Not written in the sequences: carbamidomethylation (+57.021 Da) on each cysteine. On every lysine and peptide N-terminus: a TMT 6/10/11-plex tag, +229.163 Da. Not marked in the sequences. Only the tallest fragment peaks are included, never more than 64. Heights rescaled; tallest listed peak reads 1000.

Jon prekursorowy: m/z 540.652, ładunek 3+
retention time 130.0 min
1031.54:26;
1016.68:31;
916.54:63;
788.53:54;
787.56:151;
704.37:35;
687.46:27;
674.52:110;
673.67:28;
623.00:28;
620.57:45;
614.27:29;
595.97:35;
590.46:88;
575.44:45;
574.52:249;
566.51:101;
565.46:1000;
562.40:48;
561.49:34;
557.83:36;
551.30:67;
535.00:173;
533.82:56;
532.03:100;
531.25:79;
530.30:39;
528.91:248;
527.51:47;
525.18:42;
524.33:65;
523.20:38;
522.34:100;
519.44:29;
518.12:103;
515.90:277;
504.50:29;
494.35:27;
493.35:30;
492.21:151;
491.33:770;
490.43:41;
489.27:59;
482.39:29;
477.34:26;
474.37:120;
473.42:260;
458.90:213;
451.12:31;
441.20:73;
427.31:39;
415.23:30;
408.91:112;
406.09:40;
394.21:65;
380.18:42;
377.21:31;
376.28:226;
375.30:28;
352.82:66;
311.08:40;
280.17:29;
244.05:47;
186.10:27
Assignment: LSPFIENVDK (99%)
PTMs: only the fixed ones | Chemical formula: C69[13C]8H124N14[15N]2O21 | Theoretical neutral mass: 1618.9336 Da | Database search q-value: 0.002 | Precursor neutral mass: 1618.934 Da | Order not shown by the fragments: L1-S2
Explained peaks: y1 +K at 376.28, y2 +D at 491.33, y3 +V at 590.46, y4 +N at 704.37, y8(2+) at 595.97, b3 +LSP at 527.51, b4 +F at 674.52, b5 +I at 787.56, b6 +E at 916.54, b6(2+) at 458.90, b7(2+) +N at 515.90, b8(2+) +V at 565.46, b9(2+) +D at 623.00, y2-18 at 473.42, y4-17 at 687.46, precursor-18(3+) at 535.00, y1 M+1 at 377.21, y2 M+1 at 492.21, b5 M+1 at 788.53

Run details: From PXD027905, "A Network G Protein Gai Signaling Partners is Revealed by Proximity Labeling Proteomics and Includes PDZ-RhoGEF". This one is from Homo sapiens. The proteins underwent trypsin digestion. How were the spectra acquired? On Orbitrap Fusion, using CID. Fragment m/z values are accurate only to about 0.5.